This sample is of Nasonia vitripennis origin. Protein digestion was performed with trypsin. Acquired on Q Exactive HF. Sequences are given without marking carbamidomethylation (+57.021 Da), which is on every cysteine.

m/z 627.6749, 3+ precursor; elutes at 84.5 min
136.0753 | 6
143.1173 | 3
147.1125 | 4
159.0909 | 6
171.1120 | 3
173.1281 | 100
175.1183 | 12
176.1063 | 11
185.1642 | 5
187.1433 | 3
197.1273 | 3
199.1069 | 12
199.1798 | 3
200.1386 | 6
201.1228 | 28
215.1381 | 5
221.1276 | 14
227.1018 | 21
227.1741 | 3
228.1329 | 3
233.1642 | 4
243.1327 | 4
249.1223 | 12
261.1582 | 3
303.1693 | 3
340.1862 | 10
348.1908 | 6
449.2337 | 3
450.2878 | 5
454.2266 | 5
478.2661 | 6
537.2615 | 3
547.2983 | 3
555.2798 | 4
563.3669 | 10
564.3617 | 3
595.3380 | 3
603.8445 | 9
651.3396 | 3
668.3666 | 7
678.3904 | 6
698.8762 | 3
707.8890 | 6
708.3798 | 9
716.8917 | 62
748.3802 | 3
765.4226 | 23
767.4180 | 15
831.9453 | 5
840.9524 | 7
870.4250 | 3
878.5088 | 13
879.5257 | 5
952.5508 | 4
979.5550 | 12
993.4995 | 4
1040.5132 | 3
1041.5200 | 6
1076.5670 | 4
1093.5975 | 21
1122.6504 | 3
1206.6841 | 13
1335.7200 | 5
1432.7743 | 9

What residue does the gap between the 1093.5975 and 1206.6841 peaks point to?
That is a gap of 113.0866, so it matches leucine or isoleucine (L/I) (residue mass 113.0841).

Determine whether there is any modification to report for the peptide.
None.

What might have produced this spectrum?
SIFTPELNTLSDIFKR [confident]

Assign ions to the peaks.
* 171.1120 = internal-TP-CO
* 173.1281 = a2
* 175.1183 = y1
* 187.1433 = internal-TL-CO
* 197.1273 = internal-TL-H2O
* 199.1069 = internal-TP
* 200.1386 = internal-LN-CO
* 201.1228 = b2
* 215.1381 = internal-TL
* 221.1276 = internal-FT-CO
* 227.1018 = internal-PE
* 228.1329 = internal-LN
* 233.1642 = internal-IF-CO
* 243.1327 = internal-EL
* 249.1223 = internal-FT
* 261.1582 = internal-IF
* 340.1862 = internal-PEL
* 348.1908 = b3
* 449.2337 = b4
* 454.2266 = internal-PELN
* 547.2983 = y9^2
* 555.2798 = internal-PELNT
* 563.3669 = y4
* 595.3380 = y10-NH3^2
* 603.8445 = y10^2
* 668.3666 = y11^2
* 678.3904 = y5
* 707.8890 = y12-H2O^2
* 708.3798 = y12-NH3^2
* 716.8917 = y12^2
* 765.4226 = y6
* 767.4180 = y13^2
* 831.9453 = y14-H2O^2
* 840.9524 = y14^2
* 878.5088 = y7
* 979.5550 = y8
* 1076.5670 = y9-NH3
* 1093.5975 = y9
* 1206.6841 = y10
* 1335.7200 = y11
* 1432.7743 = y12

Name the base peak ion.
mz=173.1281; ion=a2; description=the first 2 residues (SI), charge 1+, minus CO